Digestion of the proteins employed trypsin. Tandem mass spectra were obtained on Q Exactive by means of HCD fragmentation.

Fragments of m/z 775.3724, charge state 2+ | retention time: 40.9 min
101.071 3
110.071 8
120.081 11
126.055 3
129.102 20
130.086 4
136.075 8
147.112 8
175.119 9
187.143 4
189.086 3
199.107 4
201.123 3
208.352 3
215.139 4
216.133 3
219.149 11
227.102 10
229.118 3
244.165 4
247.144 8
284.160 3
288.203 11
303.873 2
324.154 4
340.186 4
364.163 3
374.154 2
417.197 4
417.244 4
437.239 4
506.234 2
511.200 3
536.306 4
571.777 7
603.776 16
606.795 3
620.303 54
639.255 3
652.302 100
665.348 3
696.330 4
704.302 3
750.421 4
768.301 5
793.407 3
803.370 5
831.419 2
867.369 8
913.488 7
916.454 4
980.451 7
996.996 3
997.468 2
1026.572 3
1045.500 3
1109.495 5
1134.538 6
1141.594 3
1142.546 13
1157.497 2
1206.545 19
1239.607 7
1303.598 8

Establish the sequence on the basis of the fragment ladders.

The precursor sits at m/z 775.3724 with charge 2+, so the neutral mass is 1548.730 Da.

y series, read from the C-terminus, starting from water plus a proton (19.018):
y1 147.112: +128.094 = K
y3 364.163: +217.051 = a gap that may be C(+57.02) + G (this step gives no order)
y4 511.200: +147.037 = M(+15.99)
y5 639.255: +128.055 = Q
y6 768.301: +129.046 = E
y7 867.369: +99.068 = V
y8 980.451: +113.082 = L/I
y9 1109.495: +129.044 = E
y10 1206.545: +97.050 = P
y11 1303.598: +97.053 = P
End of the y ladder to MH+: 246.14 = a gap that may be F + V (this step gives no order)

These steps get as far as [gap 246.14]PPELVEQM(ox)[gap 217.051]K, leaving the gaps open. Leu and Ile weigh the same, so both are written L.

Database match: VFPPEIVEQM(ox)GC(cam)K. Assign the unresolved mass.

- VF: calculated 246.137, observed 246.14
- GC(cam): calculated 217.052, observed 217.051
The whole peptide comes to 1548.732 Da, against 1548.730 measured.

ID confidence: 99%
Fragment annotation: 101.071 imm. Q, 120.081 imm. F, 129.102 y1-18, 130.086 y1-17, 147.112 y1, 199.107 internal PE-28, 201.123 internal VE-28, 219.149 a2, 227.102 internal PE, 229.118 internal VE, 247.144 b2, 324.154 internal PPE, 340.186 internal PEI, 364.163 y3, 437.239 internal PPEI, 511.200 y4, 536.306 internal PPEIV, 571.777 y10-64(2+), 603.776 y10(2+), 620.303 y11-64(2+), 639.255 y5, 652.302 y11(2+), 665.348 internal PPEIVE, 704.302 y6-64, 768.301 y6, 803.370 y7-64, 867.369 y7, 916.454 y8-64, 980.451 y8, 1045.500 y9-64, 1109.495 y9, 1142.546 y10-64, 1206.545 y10, 1239.607 y11-64, 1303.598 y11
Probably co-isolated: YRADTLGELDLER (2+), giving 175.119 y1, 417.244 y3, 506.234 b4, 831.419 y7, 1134.538 b10